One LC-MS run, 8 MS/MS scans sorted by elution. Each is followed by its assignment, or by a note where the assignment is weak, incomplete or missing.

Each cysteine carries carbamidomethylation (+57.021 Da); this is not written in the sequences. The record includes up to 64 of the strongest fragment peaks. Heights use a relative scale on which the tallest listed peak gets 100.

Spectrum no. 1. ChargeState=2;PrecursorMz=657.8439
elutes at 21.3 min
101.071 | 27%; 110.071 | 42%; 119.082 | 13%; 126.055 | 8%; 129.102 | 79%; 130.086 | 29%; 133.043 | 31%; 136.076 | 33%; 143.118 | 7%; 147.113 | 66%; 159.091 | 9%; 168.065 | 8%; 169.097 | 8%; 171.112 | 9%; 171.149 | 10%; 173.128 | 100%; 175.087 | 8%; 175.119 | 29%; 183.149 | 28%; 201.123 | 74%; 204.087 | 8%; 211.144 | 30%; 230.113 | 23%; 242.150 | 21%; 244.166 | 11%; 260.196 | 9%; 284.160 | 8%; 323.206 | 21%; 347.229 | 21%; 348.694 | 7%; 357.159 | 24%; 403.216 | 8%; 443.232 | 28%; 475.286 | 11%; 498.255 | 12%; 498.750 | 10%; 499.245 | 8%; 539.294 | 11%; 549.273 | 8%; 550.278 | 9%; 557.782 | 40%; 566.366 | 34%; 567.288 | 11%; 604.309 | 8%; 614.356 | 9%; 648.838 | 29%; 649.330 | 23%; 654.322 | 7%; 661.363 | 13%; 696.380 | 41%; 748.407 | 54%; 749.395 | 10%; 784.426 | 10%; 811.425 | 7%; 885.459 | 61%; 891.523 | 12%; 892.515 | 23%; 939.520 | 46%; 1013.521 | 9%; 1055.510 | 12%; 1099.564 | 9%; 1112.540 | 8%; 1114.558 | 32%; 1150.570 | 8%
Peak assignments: 101.071 -> immonium Q | 110.071 -> immonium H | 129.102 -> y1-H2O | 130.086 -> y1-NH3 | 147.113 -> y1 | 159.091 -> immonium W | 173.128 -> a2 | 201.123 -> b2 | 230.113 -> int TQ | 260.196 -> y2 | 284.160 -> b3-H2O | 347.229 -> y3 | 443.232 -> y7(2+) | 475.286 -> y4 | 498.255 -> y8-H2O(2+) | 498.750 -> y8-NH3(2+) | 539.294 -> a5 | 549.273 -> b5-H2O | 557.782 -> y9(2+) | 567.288 -> b5 | 648.838 -> parent-H2O(2+) | 649.330 -> parent-NH3(2+) | 654.322 -> b6 | 661.363 -> y5 | 748.407 -> y6 | 885.459 -> y7 | 1013.521 -> y8 | 1114.558 -> y9 | 1150.570 -> b10-H2O
Likeliest peptide: SLTQHSWQSLK
Estimated probability: 0.99
Mods: none
Monoisotopic mass: 1313.6728 Da
Cleavages seen: 9 of 10
Protein's organism: Homo sapiens
Observed mass: 1313.673 Da
Residues the ladder does not order: S1-L2

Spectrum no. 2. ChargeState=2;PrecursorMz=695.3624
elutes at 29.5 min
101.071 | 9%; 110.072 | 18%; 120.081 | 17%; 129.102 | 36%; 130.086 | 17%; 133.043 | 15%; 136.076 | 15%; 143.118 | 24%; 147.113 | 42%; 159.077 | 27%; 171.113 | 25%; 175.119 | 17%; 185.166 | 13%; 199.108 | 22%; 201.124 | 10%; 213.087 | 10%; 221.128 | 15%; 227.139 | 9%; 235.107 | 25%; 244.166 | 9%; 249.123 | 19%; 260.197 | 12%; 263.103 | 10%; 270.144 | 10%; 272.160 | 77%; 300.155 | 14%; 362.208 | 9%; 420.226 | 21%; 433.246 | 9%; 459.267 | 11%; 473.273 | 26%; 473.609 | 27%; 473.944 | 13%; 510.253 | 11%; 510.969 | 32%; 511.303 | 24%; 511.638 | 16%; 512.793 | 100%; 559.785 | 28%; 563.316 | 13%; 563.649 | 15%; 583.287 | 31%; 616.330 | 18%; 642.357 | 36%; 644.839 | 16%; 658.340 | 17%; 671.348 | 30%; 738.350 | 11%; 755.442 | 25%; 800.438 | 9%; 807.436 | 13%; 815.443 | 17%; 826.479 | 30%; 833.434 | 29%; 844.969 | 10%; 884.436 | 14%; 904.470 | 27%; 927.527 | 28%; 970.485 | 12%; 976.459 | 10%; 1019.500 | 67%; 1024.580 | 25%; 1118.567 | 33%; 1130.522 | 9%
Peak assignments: 110.072 -> immonium H | 129.102 -> y1-H2O | 130.086 -> y1-NH3 | 133.043 -> immonium C(cam) | 136.076 -> immonium Y | 147.113 -> y1 | 159.077 -> b2 | 244.166 -> a3 | 260.197 -> y2 | 272.160 -> b3 | 420.226 -> y3 | 510.253 -> y8(2+) | 559.785 -> y9(2+) | 583.287 -> y4 | 616.330 -> y10(2+) | 644.839 -> y11(2+) | 807.436 -> b8 | 833.434 -> y6 | 904.470 -> y7 | 1019.500 -> y8 | 1118.567 -> y9 | 1130.522 -> b10
Likeliest peptide: TGLVDAHLYCLK
Estimated probability: 0.99
Mods: only the fixed ones
Monoisotopic mass: 1388.7122 Da
Cleavages seen: 10 of 11
Protein's organism: Homo sapiens
Observed mass: 1388.710 Da
Residues the ladder does not order: H7-L8

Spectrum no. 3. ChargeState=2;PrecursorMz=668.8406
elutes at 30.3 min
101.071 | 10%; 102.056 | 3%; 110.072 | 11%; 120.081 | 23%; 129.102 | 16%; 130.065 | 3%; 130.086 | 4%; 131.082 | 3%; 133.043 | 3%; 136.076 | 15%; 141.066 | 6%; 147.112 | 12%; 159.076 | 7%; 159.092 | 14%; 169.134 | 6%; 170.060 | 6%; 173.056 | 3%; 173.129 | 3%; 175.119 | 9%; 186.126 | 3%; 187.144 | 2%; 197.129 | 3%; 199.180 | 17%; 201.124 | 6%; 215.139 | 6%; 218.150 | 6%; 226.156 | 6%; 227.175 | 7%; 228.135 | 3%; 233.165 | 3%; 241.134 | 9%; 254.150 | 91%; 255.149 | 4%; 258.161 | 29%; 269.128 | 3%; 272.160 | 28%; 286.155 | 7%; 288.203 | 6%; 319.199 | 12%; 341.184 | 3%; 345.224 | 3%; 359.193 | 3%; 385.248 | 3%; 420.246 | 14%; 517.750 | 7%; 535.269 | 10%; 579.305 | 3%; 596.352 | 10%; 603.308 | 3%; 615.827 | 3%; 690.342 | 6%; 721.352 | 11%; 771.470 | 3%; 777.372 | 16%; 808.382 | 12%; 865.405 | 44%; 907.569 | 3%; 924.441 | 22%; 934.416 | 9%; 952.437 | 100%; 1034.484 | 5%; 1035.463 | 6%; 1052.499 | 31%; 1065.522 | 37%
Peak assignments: 129.102 -> y1-H2O | 130.086 -> y1-NH3 | 131.082 -> a2 | 141.066 -> b2-H2O | 147.112 -> y1 | 159.076 -> b2 | 159.092 -> immonium W | 187.144 -> int TL-CO | 197.129 -> int TL-H2O | 199.180 -> int LL-CO | 201.124 -> y2-NH3 | 215.139 -> int TL | 218.150 -> y2 | 227.175 -> int LL | 254.150 -> b3-H2O | 272.160 -> b3 | 319.199 -> y3 | 385.248 -> b4 | 420.246 -> y4 | 535.269 -> y5 | 721.352 -> y6 | 808.382 -> y7 | 865.405 -> y8 | 952.437 -> y9 | 1065.522 -> y10
Likeliest peptide: GTLLSGSWDTTAK
Estimated probability: 0.99
Mods: none
Monoisotopic mass: 1335.6670 Da
Cleavages seen: 11 of 12
Protein's organism: Homo sapiens
Observed mass: 1335.667 Da
Residues the ladder does not order: G1-T2
Further peaks fit a co-eluting peptide: WVQFSSEEGLR (2+), giving 175.119 -> y1 | 286.155 -> b2 | 288.203 -> y2 | 345.224 -> y3 | 603.308 -> y5 | 690.342 -> y6 | 777.372 -> y7 | 924.441 -> y8 | 1052.499 -> y9

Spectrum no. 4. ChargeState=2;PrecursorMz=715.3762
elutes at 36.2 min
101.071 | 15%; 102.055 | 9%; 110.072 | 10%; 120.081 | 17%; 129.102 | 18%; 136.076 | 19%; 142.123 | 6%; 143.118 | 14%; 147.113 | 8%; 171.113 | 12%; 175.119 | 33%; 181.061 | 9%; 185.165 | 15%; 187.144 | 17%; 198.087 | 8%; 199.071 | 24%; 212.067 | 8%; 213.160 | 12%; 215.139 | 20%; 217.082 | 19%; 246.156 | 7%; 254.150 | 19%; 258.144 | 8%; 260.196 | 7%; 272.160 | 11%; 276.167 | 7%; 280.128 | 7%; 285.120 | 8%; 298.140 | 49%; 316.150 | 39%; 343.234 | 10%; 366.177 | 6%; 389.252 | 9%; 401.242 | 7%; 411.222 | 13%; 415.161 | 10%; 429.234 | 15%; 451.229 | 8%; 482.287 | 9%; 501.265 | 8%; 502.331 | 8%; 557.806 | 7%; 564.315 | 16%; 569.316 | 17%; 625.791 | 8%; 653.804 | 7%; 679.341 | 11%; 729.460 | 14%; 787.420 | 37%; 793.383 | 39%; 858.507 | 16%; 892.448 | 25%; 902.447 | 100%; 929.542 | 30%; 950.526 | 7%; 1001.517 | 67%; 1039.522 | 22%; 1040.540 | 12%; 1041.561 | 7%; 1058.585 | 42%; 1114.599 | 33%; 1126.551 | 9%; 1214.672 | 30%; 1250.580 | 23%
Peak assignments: 102.055 -> a1 | 110.072 -> immonium H | 120.081 -> immonium F | 143.118 -> int VA-CO | 171.113 -> int VA | 175.119 -> y1 | 185.165 -> int VL-CO | 199.071 -> b2-H2O | 213.160 -> int VL | 217.082 -> b2 | 246.156 -> y2 | 298.140 -> b3-H2O | 316.150 -> b3 | 401.242 -> a4 | 411.222 -> b4-H2O | 429.234 -> b4 | 482.287 -> y4 | 501.265 -> y9(2+) | 557.806 -> y10(2+) | 569.316 -> y5 | 787.420 -> y7 | 902.447 -> y8 | 1001.517 -> y9 | 1114.599 -> y10
Likeliest peptide: ESVLVDAFSHVAR
Estimated probability: 0.99
Mods: none
Monoisotopic mass: 1428.7361 Da
Cleavages seen: 9 of 12
Protein's organism: Homo sapiens
Observed mass: 1428.738 Da
Residues the ladder does not order: E1-S2, A7-F8, H10-V11

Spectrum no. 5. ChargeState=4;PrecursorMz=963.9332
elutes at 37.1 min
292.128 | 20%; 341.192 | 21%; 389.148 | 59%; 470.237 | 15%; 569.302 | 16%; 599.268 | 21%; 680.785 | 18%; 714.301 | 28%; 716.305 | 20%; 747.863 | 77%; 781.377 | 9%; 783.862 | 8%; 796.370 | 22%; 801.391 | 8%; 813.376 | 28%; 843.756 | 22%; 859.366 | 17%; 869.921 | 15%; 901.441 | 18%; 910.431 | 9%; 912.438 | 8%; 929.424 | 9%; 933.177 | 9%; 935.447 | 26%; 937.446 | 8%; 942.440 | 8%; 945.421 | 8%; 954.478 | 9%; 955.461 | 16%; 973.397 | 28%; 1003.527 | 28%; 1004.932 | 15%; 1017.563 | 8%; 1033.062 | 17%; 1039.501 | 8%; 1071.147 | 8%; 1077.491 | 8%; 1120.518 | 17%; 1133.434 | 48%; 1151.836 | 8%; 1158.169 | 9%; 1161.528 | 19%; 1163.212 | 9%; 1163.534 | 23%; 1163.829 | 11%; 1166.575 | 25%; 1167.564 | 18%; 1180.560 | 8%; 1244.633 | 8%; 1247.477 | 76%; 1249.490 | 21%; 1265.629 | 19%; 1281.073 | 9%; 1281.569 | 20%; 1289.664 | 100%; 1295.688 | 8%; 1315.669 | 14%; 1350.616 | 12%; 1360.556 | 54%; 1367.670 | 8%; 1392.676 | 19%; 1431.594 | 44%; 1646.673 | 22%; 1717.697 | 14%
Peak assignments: 341.192 -> y3 | 470.237 -> y4 | 599.268 -> y5 | 680.785 -> y11(2+) | 714.301 -> y6 | 716.305 -> y12(2+) | 813.376 -> y7 | 859.366 -> y15(2+) | 973.397 -> y8 | 1004.932 -> y17(2+) | 1133.434 -> y9 | 1161.528 -> y20(2+) | 1247.477 -> y10 | 1281.073 -> y22-NH3(2+) | 1281.569 -> y22-NH3(2+) 13C | 1360.556 -> y11 | 1431.594 -> y12 | 1646.673 -> y14 | 1717.697 -> y15
Likeliest peptide: [Acetyl]-MQELNNEINM[Oxidation]QQTVIYQASQALNCCVDEEHGK
Estimated probability: 0.65
Alternatives: [Acetyl]-M[Oxidation]QELNNEINMQQTVIYQASQALNCCVDEEHGK (0.25)
Protein's organism: Homo sapiens
Observed mass: 3851.704 Da

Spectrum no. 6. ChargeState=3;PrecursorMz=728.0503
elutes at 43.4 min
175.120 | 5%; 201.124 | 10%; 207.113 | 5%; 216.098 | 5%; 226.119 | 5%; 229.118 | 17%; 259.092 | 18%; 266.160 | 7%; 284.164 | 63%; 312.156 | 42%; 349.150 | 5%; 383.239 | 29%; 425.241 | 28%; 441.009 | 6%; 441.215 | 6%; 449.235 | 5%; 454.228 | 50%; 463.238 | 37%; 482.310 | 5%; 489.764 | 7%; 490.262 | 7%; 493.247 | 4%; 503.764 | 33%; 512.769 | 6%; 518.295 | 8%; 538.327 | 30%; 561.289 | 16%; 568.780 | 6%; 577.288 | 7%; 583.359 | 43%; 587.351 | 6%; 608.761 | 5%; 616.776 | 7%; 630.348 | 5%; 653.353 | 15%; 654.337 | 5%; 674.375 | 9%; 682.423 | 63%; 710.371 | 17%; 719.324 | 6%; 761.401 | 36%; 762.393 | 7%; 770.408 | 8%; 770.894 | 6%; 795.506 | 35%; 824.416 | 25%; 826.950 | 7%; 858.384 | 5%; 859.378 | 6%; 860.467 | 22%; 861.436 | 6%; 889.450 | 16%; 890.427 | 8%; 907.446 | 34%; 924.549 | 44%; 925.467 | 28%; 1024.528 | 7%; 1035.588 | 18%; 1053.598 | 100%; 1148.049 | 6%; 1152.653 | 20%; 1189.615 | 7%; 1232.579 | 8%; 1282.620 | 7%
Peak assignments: 266.160 -> y2-H2O | 383.239 -> y3 | 482.310 -> y4 | 518.295 -> y9-H2O(2+) | 583.359 -> y5 | 682.423 -> y6 | 761.401 -> y14-NH3(2+) | 795.506 -> y7 | 924.549 -> y8 | 1035.588 -> y9-H2O | 1053.598 -> y9 | 1152.653 -> y10
Likeliest peptide: [Acetyl]-M[Oxidation]DILLNGNTVEELVTVVHK
Estimated probability: 0.90
Mods: acetylation on the N-terminus and oxidation on M1
Monoisotopic mass: 2181.1351 Da
Cleavages seen: 8 of 18
Protein's organism: Homo sapiens
Observed mass: 2181.129 Da
Residues the ladder does not order: M1-T9, V17-K19

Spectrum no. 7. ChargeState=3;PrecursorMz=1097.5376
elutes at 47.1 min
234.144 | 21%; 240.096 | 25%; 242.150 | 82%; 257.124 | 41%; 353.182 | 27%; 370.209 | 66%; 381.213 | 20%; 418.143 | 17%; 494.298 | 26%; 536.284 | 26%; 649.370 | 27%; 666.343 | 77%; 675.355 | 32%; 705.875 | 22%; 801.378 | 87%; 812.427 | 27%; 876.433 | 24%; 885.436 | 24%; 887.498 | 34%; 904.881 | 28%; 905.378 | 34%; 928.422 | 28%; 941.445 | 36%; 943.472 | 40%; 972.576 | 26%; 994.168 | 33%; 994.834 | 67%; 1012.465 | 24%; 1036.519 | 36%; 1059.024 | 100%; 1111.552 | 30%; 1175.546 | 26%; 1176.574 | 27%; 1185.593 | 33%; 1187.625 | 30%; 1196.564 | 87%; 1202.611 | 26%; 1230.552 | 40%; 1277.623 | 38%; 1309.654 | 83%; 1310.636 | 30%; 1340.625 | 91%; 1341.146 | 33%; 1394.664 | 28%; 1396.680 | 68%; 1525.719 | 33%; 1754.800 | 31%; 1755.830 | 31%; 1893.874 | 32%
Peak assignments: 234.144 -> y2 | 242.150 -> b2 | 257.124 -> int QGA | 353.182 -> b3-NH3 | 370.209 -> b3 | 381.213 -> y3 | 418.143 -> int CEQ | 494.298 -> y4 | 666.343 -> y6 | 941.445 -> b17(2+) | 1036.519 -> y9 | 1175.546 -> y21(2+) | 1196.564 -> y10 | 1309.654 -> y11 | 1341.146 -> b24(2+) | 1396.680 -> y25(2+)
Likeliest peptide: LQQQLEEAEGRDPQGAMVICEQLGDLFSK selected as M+1
Estimated probability: 0.90
Mods: only the fixed ones
Monoisotopic mass: 3288.5755 Da
Cleavages seen: 13 of 28
Protein's organism: Homo sapiens
Observed mass: 3289.591 Da (M+1 peak)
Residues the ladder does not order: L1-Q2, L5-A8, E9-M17, E21-L23, S28-K29

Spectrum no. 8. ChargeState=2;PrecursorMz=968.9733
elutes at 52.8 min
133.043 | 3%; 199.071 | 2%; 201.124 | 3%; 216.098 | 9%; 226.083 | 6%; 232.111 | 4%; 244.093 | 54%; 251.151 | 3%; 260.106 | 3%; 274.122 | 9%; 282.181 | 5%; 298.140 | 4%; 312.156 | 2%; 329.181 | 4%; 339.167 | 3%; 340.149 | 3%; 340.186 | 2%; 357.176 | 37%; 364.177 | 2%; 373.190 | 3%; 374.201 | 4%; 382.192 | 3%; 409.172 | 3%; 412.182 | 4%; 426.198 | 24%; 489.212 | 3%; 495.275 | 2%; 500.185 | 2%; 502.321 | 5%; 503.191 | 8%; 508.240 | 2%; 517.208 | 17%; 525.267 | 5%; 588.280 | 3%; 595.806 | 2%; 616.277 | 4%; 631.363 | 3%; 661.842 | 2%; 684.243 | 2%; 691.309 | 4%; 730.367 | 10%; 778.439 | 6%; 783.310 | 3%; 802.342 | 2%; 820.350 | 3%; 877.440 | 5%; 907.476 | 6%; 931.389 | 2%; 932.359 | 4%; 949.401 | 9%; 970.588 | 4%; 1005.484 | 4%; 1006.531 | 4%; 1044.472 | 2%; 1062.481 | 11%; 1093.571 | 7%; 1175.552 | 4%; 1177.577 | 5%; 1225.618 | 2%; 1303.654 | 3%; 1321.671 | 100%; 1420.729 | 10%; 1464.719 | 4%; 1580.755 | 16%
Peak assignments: 133.043 -> immonium C(cam) | 216.098 -> a2 | 226.083 -> b2-H2O | 232.111 -> int CV-CO | 244.093 -> b2 | 260.106 -> int CV | 274.122 -> int IC | 329.181 -> a3 | 339.167 -> b3-H2O | 340.149 -> b3-NH3 | 357.176 -> b3 | 373.190 -> int ICV | 489.212 -> a4 | 500.185 -> b4-NH3 | 502.321 -> y4 | 517.208 -> b4 | 588.280 -> a5 | 616.277 -> b5 | 631.363 -> y5 | 691.309 -> int PMSVEF | 778.439 -> y6 | 907.476 -> y7 | 931.389 -> b8 | 1006.531 -> y8 | 1093.571 -> y9 | 1303.654 -> y11-H2O | 1321.671 -> y11 | 1420.729 -> y12 | 1580.755 -> y13
Likeliest peptide: NEICVPMSVEFEELLK
Estimated probability: 0.99
Mods: only the fixed ones
Monoisotopic mass: 1935.9322 Da
Cleavages seen: 10 of 15
Protein's organism: Homo sapiens
Observed mass: 1935.932 Da
Residues the ladder does not order: N1-E2, P6-M7, E13-K16

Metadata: The material is from Homo sapiens. Sample details: run type: fraction series; strain: Hep3B; material: cells; health: hepatocellular carcinoma; method: Q Exactive, data-dependent LC-MS/MS; fraction: fraction 8. Fragment ions were generated by HCD.